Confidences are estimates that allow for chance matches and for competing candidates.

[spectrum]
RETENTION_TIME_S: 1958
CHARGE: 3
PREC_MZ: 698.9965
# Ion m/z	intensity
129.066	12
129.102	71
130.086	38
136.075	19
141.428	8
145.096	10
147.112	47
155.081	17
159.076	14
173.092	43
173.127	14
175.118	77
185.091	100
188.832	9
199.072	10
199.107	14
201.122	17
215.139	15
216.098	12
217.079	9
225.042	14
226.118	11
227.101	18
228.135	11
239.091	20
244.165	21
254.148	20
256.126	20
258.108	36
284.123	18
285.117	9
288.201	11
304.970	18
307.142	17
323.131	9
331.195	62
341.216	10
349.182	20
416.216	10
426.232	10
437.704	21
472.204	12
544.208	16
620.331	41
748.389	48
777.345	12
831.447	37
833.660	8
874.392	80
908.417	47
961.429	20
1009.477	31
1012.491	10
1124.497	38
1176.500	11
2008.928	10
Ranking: {"ATVTAATTTTGSASPGEMEPSK": 0.90}
Formula: C85H143N23O36S; Explained intensity: 41%; Protein match: Lysine-specific histone demethylase 1B (Kdm1b, Q8CIG3); Protein's organism: Mus musculus; Neutral mass: 2093.968 Da; Order taken from the database: V3-T10, G11-A13, G16-E19, P20-S21
Peak labels: y1-H2O = 129.10, y1-NH3 = 130.09, a2 = 145.10, y1 = 147.11, b2-H2O = 155.08, b2 = 173.09, internal GSA = 216.10, a3 = 244.17, b3-H2O = 254.15, internal ASP = 256.13, internal PGE = 284.12, y3 = 331.20, b5-H2O = 426.23, y8 2+ = 437.70, internal PGEME = 544.21, y7 = 777.35, y8 = 874.39, y9 = 961.43, y21 2+ = 1012.49, y12 = 1176.50

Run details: This sample is of Mus musculus origin. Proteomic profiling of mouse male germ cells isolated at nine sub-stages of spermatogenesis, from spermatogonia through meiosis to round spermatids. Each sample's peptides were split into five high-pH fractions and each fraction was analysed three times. Sample conditions: material: male germ cells; fraction: fraction 1. Protein cleavage by trypsin. Run on Q Exactive HF, fragmented with HCD.